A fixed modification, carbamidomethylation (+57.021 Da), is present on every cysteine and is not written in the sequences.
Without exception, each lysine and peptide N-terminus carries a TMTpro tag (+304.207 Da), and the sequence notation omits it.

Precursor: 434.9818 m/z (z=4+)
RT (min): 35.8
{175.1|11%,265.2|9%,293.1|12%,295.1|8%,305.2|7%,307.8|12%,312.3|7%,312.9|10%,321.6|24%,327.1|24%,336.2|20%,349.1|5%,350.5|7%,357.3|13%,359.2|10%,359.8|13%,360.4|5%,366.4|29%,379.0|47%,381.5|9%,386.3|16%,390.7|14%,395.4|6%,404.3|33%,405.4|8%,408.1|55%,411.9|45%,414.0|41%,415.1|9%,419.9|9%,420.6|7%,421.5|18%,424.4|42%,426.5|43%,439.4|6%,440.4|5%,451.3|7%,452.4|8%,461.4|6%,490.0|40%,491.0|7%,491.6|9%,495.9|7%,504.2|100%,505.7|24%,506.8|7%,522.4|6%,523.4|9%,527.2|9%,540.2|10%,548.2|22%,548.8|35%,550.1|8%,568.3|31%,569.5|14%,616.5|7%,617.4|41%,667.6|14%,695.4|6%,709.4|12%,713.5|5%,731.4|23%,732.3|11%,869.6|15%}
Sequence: VTHNIHYETYR - 99%
PTMs: only the fixed ones | Monoisotopic mass: 1735.8967 Da | Intensity explained: 34% | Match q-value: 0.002 | Measured neutral mass: 1735.898 Da | Termini: one end was not made by the enzyme | Order taken from the database: H3-N4, E8-Y10
Annotation: 175.1 y(1), 366.4 y(5)++, 379.0 b(4)++, 404.3 b(1), 405.4 b(1) 13C, 411.9 y(9)+++, 491.6 y(7)++, 504.2 b(6)++, 568.3 y(4), 569.5 y(4) 13C, 667.6 y(10)++, 731.4 y(5), 732.3 y(5) 13C, 869.6 b(5)

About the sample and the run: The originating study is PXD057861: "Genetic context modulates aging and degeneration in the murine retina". This sample is of Mus musculus origin. Recorded for this sample: material: retina; mixed conditions: nine mouse strains at 4, 12 and 18 months, both sexes, plus pooled carrier channel. Digest: trypsin. Setup: Orbitrap Eclipse, CID. Fragment masses are of low resolution, good to about 0.5 m/z.